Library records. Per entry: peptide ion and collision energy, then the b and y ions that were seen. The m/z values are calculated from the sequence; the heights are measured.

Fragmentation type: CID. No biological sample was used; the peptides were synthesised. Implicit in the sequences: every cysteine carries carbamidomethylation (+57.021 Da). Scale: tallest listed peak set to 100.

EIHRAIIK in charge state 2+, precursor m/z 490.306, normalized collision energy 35
147.113 5 y1
243.134 2 b2
260.197 10 y2
304.169 1 b5 2+
360.711 10 b6 2+
369.243 16 y6 2+
373.281 100 y3
380.193 3 b3
417.253 10 b7 2+
425.785 17 y7 2+
444.318 5 y4
536.294 2 b4
600.419 5 y5
607.331 3 b5
720.415 25 b6
737.478 8 y6
833.499 35 b7

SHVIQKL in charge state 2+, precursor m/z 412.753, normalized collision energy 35
132.102 4 y1
225.098 96 b2
260.197 20 y2
324.167 63 b3
347.206 19 b6 2+
369.237 24 y6 2+
388.255 10 y3
437.251 26 b4
501.340 48 y4
565.309 52 b5
600.408 100 y5
693.404 15 b6

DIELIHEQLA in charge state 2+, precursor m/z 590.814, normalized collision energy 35
203.139 4 y2
229.118 3 b2
358.161 3 b3
471.245 7 b4
476.759 2 y8 2+
489.748 20 b8 2+
533.301 6 y9 2+
546.290 100 b9 2+
597.299 5 y5
710.383 5 y6
721.388 2 b6
823.467 4 y7
850.430 1 b7
952.510 8 y8
978.489 33 b8
1091.573 1 b9

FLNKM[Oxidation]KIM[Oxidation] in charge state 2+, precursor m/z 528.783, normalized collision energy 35
166.053 16 y1
261.160 23 b2
279.137 16 y2
325.670 1 b5 2+
341.685 5 y5 2+
375.203 16 b3
389.718 8 b6 2+
398.706 100 y6 2+
407.232 16 y3
446.260 45 b7 2+
455.248 39 y7 2+
503.298 12 b4
554.268 43 y4
650.333 6 b5
682.363 25 y5
778.428 19 b6
796.406 55 y6
891.512 29 b7
909.490 3 y7

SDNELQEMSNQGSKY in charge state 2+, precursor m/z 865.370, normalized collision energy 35
310.176 10 y2
317.109 4 b3
392.185 1 y7 2+
397.208 6 y3
446.152 12 b4
454.230 26 y4
457.705 2 y8 2+
522.227 1 y9 2+
559.236 22 b5
582.288 15 y5
586.256 2 y10 2+
642.798 5 y11 2+
687.294 26 b6
696.331 37 y6
707.319 3 y12 2+
764.341 19 y13 2+
774.833 30 b14 2+
783.363 100 y7
816.337 27 b7
821.854 8 y14 2+
914.404 68 y8
947.378 39 b8
1034.410 14 b9
1043.446 97 y9
1148.452 13 b10
1171.505 78 y10
1276.511 30 b11
1284.589 41 y11
1333.532 10 b12
1413.631 11 y12
1420.564 20 b13

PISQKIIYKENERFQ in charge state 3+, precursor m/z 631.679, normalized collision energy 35
211.144 2 b2
426.235 1 b4
450.246 3 y3
475.738 4 y7 2+
536.332 4 b9 2+
554.330 3 b5
557.270 5 y8 2+
579.289 2 y4
600.853 5 b10 2+
613.812 14 y9 2+
667.414 2 b6
670.354 4 y10 2+
693.331 9 y5
722.396 1 b12 2+
734.401 10 y11 2+
780.498 3 b7
798.431 4 y12 2+
800.446 2 b13 2+
822.374 15 y6
841.947 100 y13 2+
873.981 11 b14 2+
898.489 12 y14 2+
943.561 3 b8
950.469 4 y7
1113.532 3 y8
1226.616 1 y9

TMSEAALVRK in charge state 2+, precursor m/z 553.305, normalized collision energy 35
233.095 22 b2
303.214 19 y2
320.127 8 b3
329.224 6 y6 2+
393.745 3 y7 2+
402.282 22 y3
437.261 88 y8 2+
449.170 5 b4
480.253 6 b9 2+
502.781 17 y9 2+
515.366 36 y4
520.207 7 b5
586.404 52 y5
591.244 4 b6
657.441 50 y6
704.328 4 b7
786.483 22 y7
803.397 2 b8
873.515 100 y8
959.498 21 b9

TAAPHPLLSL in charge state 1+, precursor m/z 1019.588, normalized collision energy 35
332.218 3 y3
445.302 7 y4
478.241 41 b5
542.355 60 y5
575.294 2 b6
679.414 11 y6
688.378 32 b7
776.466 89 y7
801.462 100 b8
847.504 42 y8
888.494 57 b9
918.541 3 y9

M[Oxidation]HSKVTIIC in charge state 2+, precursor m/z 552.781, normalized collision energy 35
179.048 53 y1
250.618 2 b4 2+
285.102 16 b2
292.133 51 y2
372.134 6 b3
405.217 13 y3
407.218 17 b7 2+
463.760 58 b8 2+
479.263 3 y8 2+
500.229 23 b4
506.264 12 y4
599.297 7 b5
605.333 2 y5
700.345 7 b6
733.428 6 y6
813.429 71 b7
820.460 31 y7
926.513 100 b8
957.519 3 y8

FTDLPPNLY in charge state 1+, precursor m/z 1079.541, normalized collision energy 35
506.261 3 y4
574.287 2 b5
603.314 100 y5
716.398 5 y6
785.383 4 b7
898.467 21 b8